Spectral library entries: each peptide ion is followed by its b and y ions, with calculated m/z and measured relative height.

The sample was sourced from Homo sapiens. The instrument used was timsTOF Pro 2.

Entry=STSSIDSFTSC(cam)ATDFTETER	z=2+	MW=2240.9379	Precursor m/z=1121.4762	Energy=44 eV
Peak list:
363.151: 86 "b4", 534.252: 66 "y4", 591.262: 49 "b6", 635.299: 100 "y5", 782.368: 42 "y6",
825.362: 43 "b8", 897.395: 78 "y7", 926.410: 83 "b9", 998.443: 30 "y8", 1069.480: 81 "y9",
1229.510: 86 "y10", 1316.542: 61 "y11", 1345.558: 48 "b13", 1417.590: 51 "y12"

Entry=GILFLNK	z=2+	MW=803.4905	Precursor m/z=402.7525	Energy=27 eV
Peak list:
261.156: 47 "y2", 284.197: 19 "b3", 374.240: 31 "y3", 521.308: 100 "y4", 634.392: 30 "y5"

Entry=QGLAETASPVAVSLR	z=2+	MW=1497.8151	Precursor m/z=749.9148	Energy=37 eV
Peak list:
299.171: 71 "b3", 370.208: 64 "b4", 375.235: 68 "y3", 474.303: 31 "y4", 499.251: 69 "b5",
545.341: 83 "y5", 600.299: 46 "b6", 671.336: 57 "b7", 741.462: 56 "y7", 758.368: 41 "b8",
828.494: 93 "y8", 899.531: 63 "y9", 954.489: 65 "b10", 1000.579: 100 "y10", 1124.595: 81 "b12",
1129.621: 36 "y11", 1200.658: 39 "y12"

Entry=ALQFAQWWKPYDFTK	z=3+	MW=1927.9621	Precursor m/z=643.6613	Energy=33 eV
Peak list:
395.229: 43 "y3", 460.255: 46 "b4", 659.351: 65 "b6", 673.319: 39 "y5", 699.846: 71 "y10^2+",
735.364: 63 "y11^2+", 770.372: 77 "y6", 808.898: 68 "y12^2+", 872.928: 100 "y13^2+", 929.470: 59 "y14^2+"

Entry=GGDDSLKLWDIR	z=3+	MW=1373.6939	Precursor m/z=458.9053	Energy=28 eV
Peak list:
288.203: 75 "y2", 345.104: 47 "b4", 403.230: 47 "y3", 415.748: 44 "y6^2+", 472.290: 88 "y7^2+",
515.806: 56 "y8^2+", 545.220: 37 "b6", 573.319: 94 "y9^2+", 589.309: 100 "y4", 630.833: 60 "y10^2+",
659.344: 79 "y11^2+", 673.315: 37 "b7", 702.393: 40 "y5", 786.399: 30 "b8", 830.488: 62 "y6"